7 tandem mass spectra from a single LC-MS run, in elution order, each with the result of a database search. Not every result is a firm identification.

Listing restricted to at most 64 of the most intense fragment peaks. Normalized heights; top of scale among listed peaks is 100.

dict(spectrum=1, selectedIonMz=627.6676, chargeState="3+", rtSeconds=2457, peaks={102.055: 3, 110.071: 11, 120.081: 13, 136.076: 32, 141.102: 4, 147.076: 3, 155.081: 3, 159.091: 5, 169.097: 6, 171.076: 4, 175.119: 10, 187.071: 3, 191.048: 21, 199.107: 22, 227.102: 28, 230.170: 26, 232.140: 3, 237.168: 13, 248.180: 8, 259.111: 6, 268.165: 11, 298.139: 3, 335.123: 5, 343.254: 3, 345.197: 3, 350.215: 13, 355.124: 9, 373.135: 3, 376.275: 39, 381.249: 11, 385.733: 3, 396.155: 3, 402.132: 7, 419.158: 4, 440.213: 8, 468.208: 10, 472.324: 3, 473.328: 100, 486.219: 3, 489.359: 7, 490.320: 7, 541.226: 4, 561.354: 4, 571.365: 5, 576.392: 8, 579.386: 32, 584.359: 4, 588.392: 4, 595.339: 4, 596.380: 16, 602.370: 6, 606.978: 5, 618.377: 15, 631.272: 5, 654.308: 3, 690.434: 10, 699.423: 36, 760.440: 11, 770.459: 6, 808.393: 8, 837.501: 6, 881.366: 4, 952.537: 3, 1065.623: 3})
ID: EGADIYYSVIAPEPK[+229.1629] (prob. 0.99)
Explained intensity: 58%
Backbone bonds with an ion: 8 of 14
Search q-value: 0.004
Source protein: (Fe-S)-binding protein (DQK91_09065, A0A6P1ZGE9)
Order not fixed by the main ion series: E1-G2, A3-D4, Y6-I10
Interpreted peaks: 376.275 [y(1)], 473.328 [y(2)], 237.168 [y(2)^2+], 602.370 [y(3)], 699.423 [y(4)], 350.215 [y(4)^2+], 770.459 [y(5)], 385.733 [y(5)^2+], 187.071 [b(2)], 373.135 [b(4)], 486.219 [b(5)], 584.359 [y(3)-H2O], 355.124 [b(4)-H2O], 468.208 [b(5)-H2O], 631.272 [b(6)-H2O], 881.366 [b(8)-H2O], 102.055 [a(1)], 141.102 [internal-AP-CO], 169.097 [internal-AP], 199.107 [internal-PE-CO], 227.102 [internal-PE], 298.139 [internal-APE], 381.249 [internal-VIAP], 136.076 [Imm-Y], 230.170 [intact tag]

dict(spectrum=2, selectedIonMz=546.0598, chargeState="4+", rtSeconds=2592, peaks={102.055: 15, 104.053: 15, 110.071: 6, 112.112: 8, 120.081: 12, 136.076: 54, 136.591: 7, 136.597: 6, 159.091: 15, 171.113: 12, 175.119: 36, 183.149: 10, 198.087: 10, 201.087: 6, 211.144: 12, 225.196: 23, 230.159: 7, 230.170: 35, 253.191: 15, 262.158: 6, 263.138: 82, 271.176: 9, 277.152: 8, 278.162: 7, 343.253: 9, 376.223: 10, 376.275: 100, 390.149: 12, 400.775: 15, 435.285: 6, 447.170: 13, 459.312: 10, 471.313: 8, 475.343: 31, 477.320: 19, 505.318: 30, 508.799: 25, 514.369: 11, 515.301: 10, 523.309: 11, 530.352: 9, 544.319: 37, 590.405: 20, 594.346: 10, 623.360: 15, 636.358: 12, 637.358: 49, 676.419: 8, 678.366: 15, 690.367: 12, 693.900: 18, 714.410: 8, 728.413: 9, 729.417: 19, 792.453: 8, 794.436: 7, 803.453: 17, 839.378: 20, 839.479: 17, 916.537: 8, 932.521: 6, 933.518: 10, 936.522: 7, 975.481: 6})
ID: [+229.1629]-K[+229.1629]QWDAWIAEAM[+15.9949]K[+229.1629] via the M+1 peak (prob. 0.99)
Explained intensity: 35%
Backbone bonds with an ion: 8 of 11
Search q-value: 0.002
Source protein: Glycine betaine/L-proline ABC transporter substrate-binding protein ProX (proX, A0A6P1ZF96)
Order not fixed by the main ion series: K1-D4
Interpreted peaks: 376.275 [y(1)], 523.309 [y(2)], 262.158 [y(2)^2+], 594.346 [y(3)], 508.799 [b(4)^2+], 544.319 [b(5)^2+], 637.358 [b(6)^2+], 693.900 [b(7)^2+], 729.417 [b(8)^2+], 459.312 [y(2)-CH4SO], 230.159 [y(2)-CH4SO^2+], 530.352 [y(3)-CH4SO], 102.055 [Imm-E], 104.053 [Imm-M], 159.091 [Imm-W], 230.170 [intact tag]

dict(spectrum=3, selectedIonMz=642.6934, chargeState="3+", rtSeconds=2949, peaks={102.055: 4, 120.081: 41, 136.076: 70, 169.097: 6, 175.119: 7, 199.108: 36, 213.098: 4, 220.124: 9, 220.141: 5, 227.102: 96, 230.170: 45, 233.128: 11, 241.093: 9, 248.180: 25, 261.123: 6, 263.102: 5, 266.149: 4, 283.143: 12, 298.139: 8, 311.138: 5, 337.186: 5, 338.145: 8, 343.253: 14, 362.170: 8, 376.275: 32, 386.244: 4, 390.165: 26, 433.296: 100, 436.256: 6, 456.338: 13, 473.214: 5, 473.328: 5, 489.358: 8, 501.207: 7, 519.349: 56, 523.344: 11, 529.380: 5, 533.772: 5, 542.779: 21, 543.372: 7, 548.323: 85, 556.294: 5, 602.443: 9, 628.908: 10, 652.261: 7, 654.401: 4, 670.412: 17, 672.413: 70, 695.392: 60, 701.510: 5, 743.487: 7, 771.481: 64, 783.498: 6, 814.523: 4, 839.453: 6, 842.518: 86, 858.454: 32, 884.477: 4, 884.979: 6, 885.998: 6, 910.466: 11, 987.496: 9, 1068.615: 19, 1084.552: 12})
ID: [+229.1629]-LISEVAPQ[+0.9840]YFDGK[+229.1629] (prob. 0.99)
Explained intensity: 78%
Backbone bonds with an ion: 12 of 12
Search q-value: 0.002
Source protein: Tripartite tricarboxylate transporter substrate binding protein (DQK91_02585, A0A6P1ZQS4)
Order not fixed by the main ion series: none
Interpreted peaks: 376.275 [y(1)], 433.296 [y(2)], 548.323 [y(3)], 695.392 [y(4)], 858.454 [y(5)], 987.496 [y(6)], 1084.552 [y(7)], 542.779 [y(7)^2+], 343.253 [b(1)], 456.338 [b(2)], 543.372 [b(3)], 672.413 [b(4)], 771.481 [b(5)], 842.518 [b(6)], 1068.615 [b(8)], 266.149 [y(3)-NH3^2+], 533.772 [y(7)-H2O^2+], 654.401 [b(4)-H2O], 743.487 [a(5)], 814.523 [a(6)], 169.097 [internal-AP], 199.108 [internal-PQ[+0.9840]-CO], 227.102 [internal-PQ[+0.9840]], 263.102 [internal-FD], 283.143 [internal-YF-CO], 298.139 [internal-APQ[+0.9840]], 311.138 [internal-YF], 390.165 [internal-PQ[+0.9840]Y], 652.261 [internal-PQ[+0.9840]YFD], 102.055 [Imm-E], 120.081 [Imm-F], 136.076 [Imm-Y], 230.170 [intact tag]

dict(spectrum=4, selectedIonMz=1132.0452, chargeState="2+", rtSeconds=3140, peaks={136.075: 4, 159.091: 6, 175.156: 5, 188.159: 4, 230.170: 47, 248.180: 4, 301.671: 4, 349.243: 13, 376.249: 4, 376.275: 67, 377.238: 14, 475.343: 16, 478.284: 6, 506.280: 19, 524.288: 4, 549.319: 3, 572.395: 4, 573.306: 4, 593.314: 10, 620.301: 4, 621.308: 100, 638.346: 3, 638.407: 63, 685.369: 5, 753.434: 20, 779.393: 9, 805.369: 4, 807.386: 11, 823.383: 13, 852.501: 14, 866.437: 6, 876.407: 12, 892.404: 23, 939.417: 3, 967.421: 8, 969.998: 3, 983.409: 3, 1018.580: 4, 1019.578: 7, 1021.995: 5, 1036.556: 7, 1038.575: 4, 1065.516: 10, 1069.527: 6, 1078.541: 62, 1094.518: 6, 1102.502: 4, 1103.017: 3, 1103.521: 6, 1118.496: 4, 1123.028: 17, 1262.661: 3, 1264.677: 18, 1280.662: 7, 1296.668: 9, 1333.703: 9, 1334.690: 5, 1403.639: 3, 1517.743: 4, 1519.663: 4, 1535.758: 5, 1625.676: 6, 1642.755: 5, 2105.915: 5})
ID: [+229.1629]-FEDWC[+57.0215]PEW[+31.9898]VDYVK[+229.1629] (prob. 0.40); else other (prob. 0.60)
Interpreted peaks: 376.275 [y(1)], 475.343 [y(2)], 638.407 [y(3)], 753.434 [y(4)], 852.501 [y(5)], 1296.668 [y(8)], 377.238 [b(1)], 506.280 [b(2)], 621.308 [b(3)], 807.386 [b(4)], 967.421 [b(5)], 1625.676 [b(10)], 349.243 [a(1)], 478.284 [a(2)], 593.314 [a(3)], 779.393 [a(4)], 939.417 [a(5)], 1123.028 [p-H2O^2+], 136.075 [Imm-Y], 159.091 [Imm-W], 230.170 [intact tag]

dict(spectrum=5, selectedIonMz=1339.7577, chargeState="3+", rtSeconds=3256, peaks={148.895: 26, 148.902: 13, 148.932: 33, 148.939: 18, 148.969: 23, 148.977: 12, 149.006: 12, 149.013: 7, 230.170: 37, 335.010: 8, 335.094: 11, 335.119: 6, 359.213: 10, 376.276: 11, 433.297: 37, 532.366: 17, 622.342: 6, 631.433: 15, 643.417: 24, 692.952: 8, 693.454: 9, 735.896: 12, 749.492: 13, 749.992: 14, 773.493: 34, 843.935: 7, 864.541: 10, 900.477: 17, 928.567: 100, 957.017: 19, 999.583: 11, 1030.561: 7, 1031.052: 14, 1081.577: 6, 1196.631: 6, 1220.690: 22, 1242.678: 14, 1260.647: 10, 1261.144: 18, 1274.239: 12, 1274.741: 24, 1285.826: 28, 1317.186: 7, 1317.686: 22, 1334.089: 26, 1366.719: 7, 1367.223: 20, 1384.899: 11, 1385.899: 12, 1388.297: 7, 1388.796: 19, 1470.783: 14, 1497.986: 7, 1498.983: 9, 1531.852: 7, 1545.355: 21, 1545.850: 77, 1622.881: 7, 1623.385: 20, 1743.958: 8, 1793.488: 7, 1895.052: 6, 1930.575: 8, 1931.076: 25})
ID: [+229.1629]-EGK[+229.1629]PEAGDLDSELLFTETELVK[+229.1629]PAEVVGK[+229.1629] (prob. 0.99)
Explained intensity: 65%
Backbone bonds with an ion: 18 of 28
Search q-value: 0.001
Source protein: Adenylyl-sulfate reductase subunit beta (aprB, A0A6P1ZM66)
Order not fixed by the main ion series: G2-K3, P4-E5, A6-D8, L9-D10, S11-E12, T16-E17, T18-E19, P23-E25
Interpreted peaks: 376.276 [y(1)], 433.297 [y(2)], 532.366 [y(3)], 631.433 [y(4)], 928.567 [y(7)], 1285.826 [y(8)], 643.417 [y(8)^2+], 1384.899 [y(9)], 692.952 [y(9)^2+], 1497.986 [y(10)], 749.492 [y(10)^2+], 864.541 [y(12)^2+], 1274.239 [y(19)^2+], 1388.297 [y(21)^2+], 1622.881 [y(26)^2+], 359.213 [b(1)], 773.493 [b(3)], 999.583 [b(5)], 1242.678 [b(8)], 1470.783 [b(10)], 735.896 [b(10)^2+], 843.935 [b(12)^2+], 900.477 [b(13)^2+], 957.017 [b(14)^2+], 1030.561 [b(15)^2+], 1260.647 [b(19)^2+], 1317.186 [b(20)^2+], 1366.719 [b(21)^2+], 1545.355 [b(22)^2+], 1334.089 [p-NH3^3+], 230.170 [intact tag], 693.454 [y(9)^2+ isotope], 749.992 [y(10)^2+ isotope], 1261.144 [b(19)^2+ isotope], 1274.741 [y(19)^2+ isotope], 1367.223 [b(21)^2+ isotope], 1385.899 [y(9) isotope], 1388.796 [y(21)^2+ isotope], 1498.983 [y(10) isotope], 1623.385 [y(26)^2+ isotope]

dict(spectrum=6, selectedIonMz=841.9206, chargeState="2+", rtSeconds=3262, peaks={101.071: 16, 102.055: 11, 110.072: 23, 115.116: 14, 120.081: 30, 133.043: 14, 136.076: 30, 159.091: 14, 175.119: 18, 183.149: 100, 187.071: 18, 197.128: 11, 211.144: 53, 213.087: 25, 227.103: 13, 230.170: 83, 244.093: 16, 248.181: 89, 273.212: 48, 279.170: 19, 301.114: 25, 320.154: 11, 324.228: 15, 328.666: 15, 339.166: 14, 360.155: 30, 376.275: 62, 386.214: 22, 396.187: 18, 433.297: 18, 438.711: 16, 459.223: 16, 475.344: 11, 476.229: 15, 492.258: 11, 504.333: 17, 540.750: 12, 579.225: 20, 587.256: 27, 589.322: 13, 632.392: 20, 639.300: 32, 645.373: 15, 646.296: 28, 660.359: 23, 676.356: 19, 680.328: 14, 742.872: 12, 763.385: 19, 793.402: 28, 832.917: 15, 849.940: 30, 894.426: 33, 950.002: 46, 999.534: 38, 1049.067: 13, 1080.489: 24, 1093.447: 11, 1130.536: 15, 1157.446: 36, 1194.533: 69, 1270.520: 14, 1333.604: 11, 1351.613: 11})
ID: [+229.1629]-EMVASM[+15.9949]GENPIIF (prob. 0.45); else [+229.1629]-EM[+15.9949]VASMGENPIIF (prob. 0.35); else other (prob. 0.20)
Too few site-determining ions to place the modification firmly.
Interpreted peaks, taking the likeliest candidate: 279.170 [y(2)], 589.322 [b(3)], 660.359 [b(4)], 894.426 [b(6)], 1080.489 [b(8)], 1194.533 [b(9)], 1130.536 [b(9)-CH4SO], 832.917 [p-H2O^2+], 102.055 [Imm-E], 120.081 [Imm-F], 230.170 [intact tag]

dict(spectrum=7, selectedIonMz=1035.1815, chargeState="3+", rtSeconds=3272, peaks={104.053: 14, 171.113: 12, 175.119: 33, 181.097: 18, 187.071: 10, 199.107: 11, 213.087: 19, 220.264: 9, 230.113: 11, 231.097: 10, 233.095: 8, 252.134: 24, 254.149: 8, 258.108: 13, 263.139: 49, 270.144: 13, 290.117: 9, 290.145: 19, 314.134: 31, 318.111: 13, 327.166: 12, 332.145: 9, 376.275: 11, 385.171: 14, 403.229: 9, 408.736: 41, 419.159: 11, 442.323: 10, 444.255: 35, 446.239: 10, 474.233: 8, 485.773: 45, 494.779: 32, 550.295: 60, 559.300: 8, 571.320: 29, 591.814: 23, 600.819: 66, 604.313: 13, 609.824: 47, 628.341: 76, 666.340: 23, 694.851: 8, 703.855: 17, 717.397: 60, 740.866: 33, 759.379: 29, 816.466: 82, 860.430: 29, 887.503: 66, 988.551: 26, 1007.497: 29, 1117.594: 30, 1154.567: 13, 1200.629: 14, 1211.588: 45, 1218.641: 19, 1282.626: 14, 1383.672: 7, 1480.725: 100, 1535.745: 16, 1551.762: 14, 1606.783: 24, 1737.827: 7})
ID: [+229.1629]-GESTIVATETM[+15.9949]GEAPTAGFFTMGPALDR via the M+1 peak (prob. 0.90)
Explained intensity: 63%
Backbone bonds with an ion: 21 of 27
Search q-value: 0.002
Source protein: cysteine synthase (E8L03_09290, A0ABX6NFW0)
Order not fixed by the main ion series: G1-T4, G12-A14, P24-A25
Interpreted peaks: 175.119 [y(1)], 290.145 [y(2)], 403.229 [y(3)], 571.320 [y(5)], 628.341 [y(6)], 759.379 [y(7)], 860.430 [y(8)], 1007.497 [y(9)], 1154.567 [y(10)], 1211.588 [y(11)], 1282.626 [y(12)], 1383.672 [y(13)], 1480.725 [y(14)], 740.866 [y(14)^2+], 1737.827 [y(17)], 604.313 [b(4)], 717.397 [b(5)], 816.466 [b(6)], 887.503 [b(7)], 988.551 [b(8)], 1117.594 [b(9)], 1218.641 [b(10)], 1200.629 [b(10)-H2O], 171.113 [internal-VA], 181.097 [internal-PT-H2O], 187.071 [internal-GE], 199.107 [internal-PT], 213.087 [internal-TE-H2O], 230.113 [internal-TAG], 231.097 [internal-TE], 233.095 [internal-TM], 252.134 [internal-APT-H2O], 258.108 [internal-GEA], 270.144 [internal-APT], 290.117 [internal-TMG], 314.134 [internal-TET-H2O], 327.166 [internal-PTAG], 332.145 [internal-TET], 474.233 [internal-PTAGF], 104.053 [Imm-M]

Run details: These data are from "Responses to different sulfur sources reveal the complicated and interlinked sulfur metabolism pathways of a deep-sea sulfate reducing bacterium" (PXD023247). Species: Oceanidesulfovibrio marinus. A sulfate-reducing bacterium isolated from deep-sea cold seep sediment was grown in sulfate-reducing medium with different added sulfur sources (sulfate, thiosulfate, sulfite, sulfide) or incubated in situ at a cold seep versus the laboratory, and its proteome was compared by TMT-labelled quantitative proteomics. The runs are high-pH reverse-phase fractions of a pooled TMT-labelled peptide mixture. Recorded for this sample: run type: fraction series; strain: CS1; material: cells. Proteolysis was carried out with trypsin. Fragmentation: HCD; instrument: Q Exactive Plus.